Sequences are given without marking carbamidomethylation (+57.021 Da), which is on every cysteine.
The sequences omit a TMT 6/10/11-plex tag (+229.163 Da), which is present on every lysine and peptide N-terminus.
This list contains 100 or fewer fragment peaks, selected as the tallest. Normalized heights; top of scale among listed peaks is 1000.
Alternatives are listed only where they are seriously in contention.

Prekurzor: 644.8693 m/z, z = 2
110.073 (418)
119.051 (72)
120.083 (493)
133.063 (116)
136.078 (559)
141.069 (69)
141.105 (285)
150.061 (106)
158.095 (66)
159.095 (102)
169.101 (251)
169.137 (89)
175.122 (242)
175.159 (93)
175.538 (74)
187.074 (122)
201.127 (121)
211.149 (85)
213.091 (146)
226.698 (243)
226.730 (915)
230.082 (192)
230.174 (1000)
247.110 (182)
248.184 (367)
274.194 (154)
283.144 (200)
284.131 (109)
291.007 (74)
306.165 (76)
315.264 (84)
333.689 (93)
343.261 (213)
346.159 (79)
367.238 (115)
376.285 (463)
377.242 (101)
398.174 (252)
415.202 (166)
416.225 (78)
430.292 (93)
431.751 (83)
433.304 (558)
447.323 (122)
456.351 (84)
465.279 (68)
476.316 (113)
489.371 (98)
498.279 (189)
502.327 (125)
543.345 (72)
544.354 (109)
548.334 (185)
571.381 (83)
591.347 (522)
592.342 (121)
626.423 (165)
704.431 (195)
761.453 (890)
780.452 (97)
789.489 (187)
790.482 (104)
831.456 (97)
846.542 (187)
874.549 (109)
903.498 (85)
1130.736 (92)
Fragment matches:
Imm-F: 120.083
y_1: 133.063
y_2-NH3: 230.082
tag ion: 230.174
y_2: 247.110
internal PAN: 283.144
b_1: 377.242
y_4-NH3: 398.174
y_4: 415.202
b_2: 476.316
b_3: 591.347
b_3 13C: 592.342
b_4: 704.431
b_5: 761.453
Peptide call: FVDIGIPANN
Certainty: very strong, 99%
Close rivals: none close
Modified residues: only the fixed ones | Molecular formula: C56[13C]4H94N13[15N]O17 | Calculated monoisotopic mass: 1287.7026 Da | Bonds covered: 8 of 9 | Termini: one end was not made by the enzyme | Order taken from the database: P7-A8

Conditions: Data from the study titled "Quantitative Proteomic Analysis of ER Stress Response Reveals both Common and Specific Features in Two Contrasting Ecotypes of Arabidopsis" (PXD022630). Source organism: Arabidopsis thaliana. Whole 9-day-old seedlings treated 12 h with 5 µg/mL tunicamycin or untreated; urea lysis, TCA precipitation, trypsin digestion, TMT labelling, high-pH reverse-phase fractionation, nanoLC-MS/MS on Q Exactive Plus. Recorded for this sample: material: whole seedlings. Proteins were subjected to digestion with trypsin. Fragment ions were generated by HCD.